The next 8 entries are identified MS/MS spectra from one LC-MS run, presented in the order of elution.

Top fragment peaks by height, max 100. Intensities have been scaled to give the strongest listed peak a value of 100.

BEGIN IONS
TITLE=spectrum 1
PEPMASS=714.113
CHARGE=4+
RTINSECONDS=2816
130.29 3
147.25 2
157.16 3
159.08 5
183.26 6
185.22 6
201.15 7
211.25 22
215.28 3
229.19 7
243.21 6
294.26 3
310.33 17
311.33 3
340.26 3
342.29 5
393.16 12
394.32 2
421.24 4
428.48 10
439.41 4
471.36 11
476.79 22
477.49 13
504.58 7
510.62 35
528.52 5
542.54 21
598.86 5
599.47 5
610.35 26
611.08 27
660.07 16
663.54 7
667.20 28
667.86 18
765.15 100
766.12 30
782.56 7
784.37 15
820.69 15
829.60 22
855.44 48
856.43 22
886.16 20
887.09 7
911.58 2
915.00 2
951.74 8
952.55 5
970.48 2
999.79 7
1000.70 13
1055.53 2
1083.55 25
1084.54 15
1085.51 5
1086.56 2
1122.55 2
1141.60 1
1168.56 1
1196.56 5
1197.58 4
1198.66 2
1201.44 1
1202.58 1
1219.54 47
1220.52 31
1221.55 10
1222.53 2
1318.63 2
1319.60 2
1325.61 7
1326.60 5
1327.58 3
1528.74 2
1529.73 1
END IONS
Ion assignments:
y_1 +K 147.25
y_10 1122.55
y_11 +P 1219.54
y_11(2+) 610.35
y_12 +V 1318.63
y_12(2+) 660.07
y_14 +PL 1528.74
y_14(2+) 765.15
y_14(3+) 510.62
y_15(2+) +E 829.60
y_16(2+) +I 886.16
y_17(2+) +M 951.74
y_18(3+) +P 667.20
b_2 +LA 185.22
b_7 784.37
b_7(2+) 393.16
b_8 +A 855.44
b_8(2+) 428.48
b_9(2+) +P 476.79
b_10 +M 1083.55
b_10(2+) 542.54
b_11 +I 1196.56
b_11(2+) 598.86
b_12 +E 1325.61
b_12(2+) 663.54
y_15-H2O(2+) 820.69
a_2 157.16
a_10 1055.53
b_8 iso1 856.43
b_10 iso1 1084.54
b_11 iso1 1197.58
y_11 iso1 1220.52
y_12 iso1 1319.60
b_12 iso1 1326.60
y_14 iso1 1529.73
Candidates, best first:
- LAARQEDAPMIEPLVPEETKQSSGEK, probability 99%
Modifications: none; Matched intensity: 67%; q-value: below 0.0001; Protein's organism: Mus musculus; Neutral mass: 2852.423 Da

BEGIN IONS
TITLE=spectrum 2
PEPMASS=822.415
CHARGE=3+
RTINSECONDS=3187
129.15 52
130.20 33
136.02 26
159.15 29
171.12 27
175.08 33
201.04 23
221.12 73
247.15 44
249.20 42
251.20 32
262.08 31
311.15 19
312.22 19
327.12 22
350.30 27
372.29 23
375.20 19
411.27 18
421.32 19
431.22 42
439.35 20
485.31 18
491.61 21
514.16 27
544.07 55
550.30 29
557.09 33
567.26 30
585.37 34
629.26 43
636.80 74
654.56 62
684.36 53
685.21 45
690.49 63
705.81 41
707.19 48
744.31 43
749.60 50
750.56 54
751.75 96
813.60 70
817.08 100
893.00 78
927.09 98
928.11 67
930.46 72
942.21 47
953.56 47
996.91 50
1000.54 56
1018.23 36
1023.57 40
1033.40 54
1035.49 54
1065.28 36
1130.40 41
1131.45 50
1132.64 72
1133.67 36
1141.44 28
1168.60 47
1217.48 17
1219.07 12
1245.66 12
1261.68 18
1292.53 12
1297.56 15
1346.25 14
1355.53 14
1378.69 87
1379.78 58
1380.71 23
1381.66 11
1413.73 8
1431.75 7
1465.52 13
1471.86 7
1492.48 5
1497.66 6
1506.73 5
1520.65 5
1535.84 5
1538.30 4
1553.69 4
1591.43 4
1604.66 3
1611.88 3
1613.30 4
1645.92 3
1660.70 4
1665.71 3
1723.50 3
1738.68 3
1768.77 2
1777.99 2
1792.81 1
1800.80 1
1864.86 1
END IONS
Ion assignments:
y_1 +R 175.08
y_3(2+) +AA 159.15
y_4 +N 431.22
y_5 +L 544.07
y_6 +Y 707.19
y_7(2+) +N 411.27
y_13 1465.52
y_15 +LS 1665.71
b_2 +LH 251.20
b_6(2+) 372.29
b_9 +GLS 1000.54
b_14 1497.66
b_14(2+) 749.60
b_18(2+) 1018.23
y_10 or b_11 1168.60
b_12 or y_11 1297.56
Imm-Y 136.02
Candidates, best first:
- LHQQHVGLSPAEAEFNYLNAAR, probability 99%
Modifications: none; Matched intensity: 17%; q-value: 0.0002; Protein's organism: Mus musculus; Neutral mass: 2464.223 Da

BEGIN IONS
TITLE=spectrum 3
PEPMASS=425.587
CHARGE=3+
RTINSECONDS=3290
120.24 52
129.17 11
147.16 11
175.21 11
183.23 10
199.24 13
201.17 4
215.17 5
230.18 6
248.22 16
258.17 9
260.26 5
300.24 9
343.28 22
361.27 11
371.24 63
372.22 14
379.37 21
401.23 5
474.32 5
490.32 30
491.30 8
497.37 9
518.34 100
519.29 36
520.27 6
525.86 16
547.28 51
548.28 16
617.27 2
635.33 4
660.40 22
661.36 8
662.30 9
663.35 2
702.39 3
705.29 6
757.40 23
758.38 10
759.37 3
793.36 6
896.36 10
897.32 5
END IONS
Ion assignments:
y_1 +K 147.16
y_2 +T 248.22
y_3 +L 361.27
y_4 +E 490.32
y_5 +G 547.28
y_6 +L 660.40
y_7 +P 757.40
y_7(2+) 379.37
b_2 +RT 258.17
b_3 +I 371.24
b_4 +F 518.34
a_1 or y_1-H2O 129.17
a_3 or y_3-H2O 343.28
Imm-F 120.24
b_3 iso1 372.22
y_4 iso1 491.30
b_4 iso1 519.29
y_5 iso1 548.28
y_6 iso1 661.36
y_7 iso1 758.38
Candidates, best first:
- RTIFPLGELTK, probability 99%
Modifications: none; Matched intensity: 77%; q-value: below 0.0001; Protein's organism: Mus musculus; Neutral mass: 1273.739 Da

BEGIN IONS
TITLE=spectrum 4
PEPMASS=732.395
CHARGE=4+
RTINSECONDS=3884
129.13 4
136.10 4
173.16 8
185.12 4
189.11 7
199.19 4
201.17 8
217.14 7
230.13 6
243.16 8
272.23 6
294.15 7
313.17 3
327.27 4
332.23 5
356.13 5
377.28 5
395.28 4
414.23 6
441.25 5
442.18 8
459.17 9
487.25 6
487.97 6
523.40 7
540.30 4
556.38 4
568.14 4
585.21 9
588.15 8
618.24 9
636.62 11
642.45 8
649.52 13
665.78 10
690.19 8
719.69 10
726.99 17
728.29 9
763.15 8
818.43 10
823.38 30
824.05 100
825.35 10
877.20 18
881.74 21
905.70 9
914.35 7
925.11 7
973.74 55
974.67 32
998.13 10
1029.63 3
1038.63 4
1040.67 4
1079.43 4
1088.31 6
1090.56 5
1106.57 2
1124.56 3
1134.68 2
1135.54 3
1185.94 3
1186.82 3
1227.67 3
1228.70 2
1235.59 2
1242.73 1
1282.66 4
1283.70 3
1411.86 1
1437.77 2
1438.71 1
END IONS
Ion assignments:
y_3 +GQK 332.23
y_8 905.70
y_10 +GQ 1090.56
y_11 +H 1227.67
y_13 +PL 1437.77
y_13(2+) 719.69
y_16(2+) +PLN 881.74
y_16(3+) 588.15
y_17(2+) +S 925.11
y_18(2+) +P 973.74
y_18(3+) 649.52
y_20(2+) +TQ 1088.31
b_2 +SE 217.14
b_5 +NGA 459.17
b_6 +P 556.38
b_3-H2O 313.17
b_5-H2O 441.25
b_5-NH3 442.18
a_2 189.11
a_9 825.35
parent-H2O(4+) 728.29
y_11 iso1 1228.70
y_13 iso1 1438.71
Candidates, best first:
- SENGAPPVTQPSPLNPLHGQIPHILGQK, probability 90%
Modifications: none; Matched intensity: 32%; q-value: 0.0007; Protein's organism: Mus musculus; Neutral mass: 2925.551 Da

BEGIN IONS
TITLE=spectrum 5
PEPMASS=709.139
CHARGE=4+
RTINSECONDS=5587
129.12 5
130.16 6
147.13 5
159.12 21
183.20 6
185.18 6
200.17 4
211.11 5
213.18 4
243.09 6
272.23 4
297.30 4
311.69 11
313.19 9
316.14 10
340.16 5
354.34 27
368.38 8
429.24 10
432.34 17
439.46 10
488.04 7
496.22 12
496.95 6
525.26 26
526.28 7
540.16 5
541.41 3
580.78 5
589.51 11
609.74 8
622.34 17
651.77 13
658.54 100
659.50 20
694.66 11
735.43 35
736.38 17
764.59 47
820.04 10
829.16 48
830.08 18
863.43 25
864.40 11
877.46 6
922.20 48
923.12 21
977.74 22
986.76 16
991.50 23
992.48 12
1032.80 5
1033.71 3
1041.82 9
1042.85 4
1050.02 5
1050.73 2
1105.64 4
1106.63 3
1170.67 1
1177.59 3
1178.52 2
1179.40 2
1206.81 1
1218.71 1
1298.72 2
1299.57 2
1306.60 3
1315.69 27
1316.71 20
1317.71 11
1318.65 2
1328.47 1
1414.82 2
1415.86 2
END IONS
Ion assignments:
y_1 +K 147.13
y_7 877.46
y_7(2+) 439.46
y_9 +EV 1105.64
y_10 +I 1218.71
y_11 +P 1315.69
y_11(2+) 658.54
y_12 +V 1414.82
y_13(2+) +L 764.59
y_14(2+) +E 829.16
y_15(2+) +W 922.20
y_17(2+) +QQ 1050.02
b_3 +GVR 313.19
b_5 +PD 525.26
b_6 +P 622.34
b_6(2+) 311.69
b_7 +L 735.43
b_7(2+) 368.38
b_8 +Q 863.43
b_8(2+) 432.34
b_9 +Q 991.50
b_9(2+) 496.22
b_10 +W 1177.59
b_10(2+) 589.51
b_11 +E 1306.60
y_1-NH3 130.16
y_14-H2O(2+) 820.04
Imm-W 159.12
b_5 iso1 526.28
b_7 iso1 736.38
b_8 iso1 864.40
b_9 iso1 992.48
b_10 iso1 1178.52
y_11 iso1 1316.71
y_12 iso1 1415.86
Candidates, best first:
- GVRPDPLQQWELVPIEVFEARQVK, probability 99%
Modifications: none; Matched intensity: 67%; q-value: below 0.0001; Protein's organism: Mus musculus; Neutral mass: 2832.527 Da

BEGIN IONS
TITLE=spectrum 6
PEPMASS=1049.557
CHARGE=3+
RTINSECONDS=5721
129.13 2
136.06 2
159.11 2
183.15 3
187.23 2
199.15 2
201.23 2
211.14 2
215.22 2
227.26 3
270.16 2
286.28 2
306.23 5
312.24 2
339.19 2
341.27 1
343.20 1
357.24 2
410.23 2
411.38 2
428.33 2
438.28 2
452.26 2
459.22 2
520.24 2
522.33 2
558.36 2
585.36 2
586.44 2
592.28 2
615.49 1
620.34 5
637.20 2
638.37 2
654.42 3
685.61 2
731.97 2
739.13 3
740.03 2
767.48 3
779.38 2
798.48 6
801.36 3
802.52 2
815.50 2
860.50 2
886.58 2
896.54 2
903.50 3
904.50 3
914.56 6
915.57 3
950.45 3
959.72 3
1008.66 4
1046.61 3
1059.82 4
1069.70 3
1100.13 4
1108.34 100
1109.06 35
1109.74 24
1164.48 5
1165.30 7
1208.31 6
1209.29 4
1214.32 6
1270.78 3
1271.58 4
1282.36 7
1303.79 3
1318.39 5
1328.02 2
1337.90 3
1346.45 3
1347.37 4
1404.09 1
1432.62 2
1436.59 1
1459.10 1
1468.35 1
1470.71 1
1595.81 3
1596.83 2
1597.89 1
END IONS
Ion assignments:
y_2 +MR 306.23
y_3(2+) +D 211.14
y_15 1595.81
y_15(2+) 798.48
y_17(2+) +PL 903.50
y_20(2+) +PSQ 1059.82
y_21(2+) +P 1108.34
y_23(2+) +SL 1208.31
y_25(2+) +EF 1346.45
b_5-H2O 438.28
b_8-H2O 801.36
b_9-H2O 914.56
b_11-NH3 1109.74
b_15-H2O(2+) 767.48
b_9-H2O iso1 915.57
y_15 iso1 1596.83
Candidates, best first:
- VLGSVEFSLPPSQPLPAGTSPIHTSLLDMR, probability 90%
Modifications: none; Matched intensity: 46%; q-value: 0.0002; Neutral mass: 3145.649 Da

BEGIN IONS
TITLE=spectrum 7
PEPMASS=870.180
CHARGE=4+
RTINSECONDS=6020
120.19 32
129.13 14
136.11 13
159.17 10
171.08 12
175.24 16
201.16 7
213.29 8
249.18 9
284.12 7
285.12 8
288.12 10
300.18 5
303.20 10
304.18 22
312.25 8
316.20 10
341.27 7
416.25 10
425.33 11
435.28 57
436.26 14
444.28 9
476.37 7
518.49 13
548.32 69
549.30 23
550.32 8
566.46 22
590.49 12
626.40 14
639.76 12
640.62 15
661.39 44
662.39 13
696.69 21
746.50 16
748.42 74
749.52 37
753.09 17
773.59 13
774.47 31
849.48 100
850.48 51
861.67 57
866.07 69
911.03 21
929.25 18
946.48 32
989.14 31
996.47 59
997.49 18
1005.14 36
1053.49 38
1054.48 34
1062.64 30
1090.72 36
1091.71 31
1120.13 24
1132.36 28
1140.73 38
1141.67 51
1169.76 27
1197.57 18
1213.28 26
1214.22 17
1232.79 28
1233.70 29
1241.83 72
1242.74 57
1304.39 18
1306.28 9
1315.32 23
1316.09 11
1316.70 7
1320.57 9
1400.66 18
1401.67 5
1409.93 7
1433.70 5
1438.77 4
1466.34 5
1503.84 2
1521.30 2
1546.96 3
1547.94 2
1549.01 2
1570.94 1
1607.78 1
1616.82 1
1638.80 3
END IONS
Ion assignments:
y_1 +R 175.24
y_2 +E 304.18
y_3 +M 435.28
y_4 +L 548.32
y_5 +L 661.39
y_6 +S 748.42
y_7 +T 849.48
y_7(2+) 425.33
y_8 +F 996.47
y_9 +G 1053.49
y_10 +S 1140.73
y_11 +G 1197.57
y_16 1616.82
b_4 444.28
b_9 946.48
b_11(2+) +QG 566.46
b_12(2+) +F 639.76
b_18(2+) 1005.14
b_21(2+) +GGG 1090.72
b_23(2+) +TG 1169.76
b_24(2+) +S 1213.28
b_25(2+) +G 1241.83
b_26(2+) +F 1315.32
b_27(3+) +T 911.03
b_3-NH3 312.25
b_25-H2O(2+) 1232.79
b_26-H2O(2+) 1306.28
a_4 416.25
y_20(3+) or b_13(2+) 696.69
b_28-NH3(2+) or b_28-H2O(2+) 1400.66
parent-H2O(4+) 866.07
Imm-F 120.19
y_3 iso1 436.26
y_4 iso1 549.30
y_5 iso1 662.39
y_6 iso1 749.52
y_7 iso1 850.48
y_8 iso1 997.49
Candidates, best first:
- KLSDQCTGLQGFLVFHSFGGGTGSGFTSLLMER, probability 99%
Modifications: none; Matched intensity: 61%; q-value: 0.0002; Protein's organism: Mus musculus; Neutral mass: 3476.691 Da

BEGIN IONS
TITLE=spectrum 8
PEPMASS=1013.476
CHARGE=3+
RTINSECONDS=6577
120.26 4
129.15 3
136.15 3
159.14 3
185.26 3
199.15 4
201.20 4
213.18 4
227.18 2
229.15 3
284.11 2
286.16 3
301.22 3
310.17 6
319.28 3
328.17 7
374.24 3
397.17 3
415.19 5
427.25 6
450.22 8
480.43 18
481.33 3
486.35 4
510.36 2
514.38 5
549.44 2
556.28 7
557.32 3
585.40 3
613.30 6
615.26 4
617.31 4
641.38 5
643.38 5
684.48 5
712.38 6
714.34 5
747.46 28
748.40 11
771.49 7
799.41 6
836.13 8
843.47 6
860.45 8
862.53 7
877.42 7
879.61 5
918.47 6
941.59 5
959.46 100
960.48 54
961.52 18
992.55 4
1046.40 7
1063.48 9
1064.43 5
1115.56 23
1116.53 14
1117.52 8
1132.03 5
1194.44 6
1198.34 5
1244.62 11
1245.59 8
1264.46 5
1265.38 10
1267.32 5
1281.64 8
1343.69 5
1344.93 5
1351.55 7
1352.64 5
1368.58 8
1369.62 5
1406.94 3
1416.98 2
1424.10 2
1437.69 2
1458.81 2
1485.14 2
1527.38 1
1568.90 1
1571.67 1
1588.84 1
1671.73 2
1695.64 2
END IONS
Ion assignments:
y_3 +ATK 319.28
y_4 +M 450.22
y_7 +PTV 747.46
y_7(2+) 374.24
y_8 +D 862.53
y_9 +P 959.46
y_9(2+) 480.43
y_11 +GV 1115.56
y_12 +E 1244.62
y_13 +V 1343.69
y_16(2+) +PTE 836.13
y_17(2+) +S 879.61
b_5 617.31
b_7 +FI 877.42
b_8 +D 992.55
b_9 +A 1063.48
b_11 +FA 1281.64
b_12 +S 1368.58
b_15 +PTE 1695.64
y_1-H2O 129.15
y_9-H2O 941.59
b_2-NH3 284.11
b_7-NH3 860.45
b_9-NH3 1046.40
y_7 iso1 748.40
y_9 iso1 960.48
b_9 iso1 1064.43
y_11 iso1 1116.53
Candidates, best first:
- WNSNDFIDAFASPTEVEGVPDPTVMATK, probability 99%
Modifications: none; Matched intensity: 59%; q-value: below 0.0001; Protein's organism: Mus musculus; Neutral mass: 3037.406 Da

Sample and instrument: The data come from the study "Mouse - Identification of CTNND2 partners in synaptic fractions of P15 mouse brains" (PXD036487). Sample organism: Mus musculus. Experimental condition: strain: Swiss; material: brain synaptic membrane fraction; time: postnatal day 15. The digest was prepared with trypsin. For these measurements the instrument was Orbitrap Fusion and fragmentation was done by HCD. MS2 resolution: low (0.5 m/z tolerance).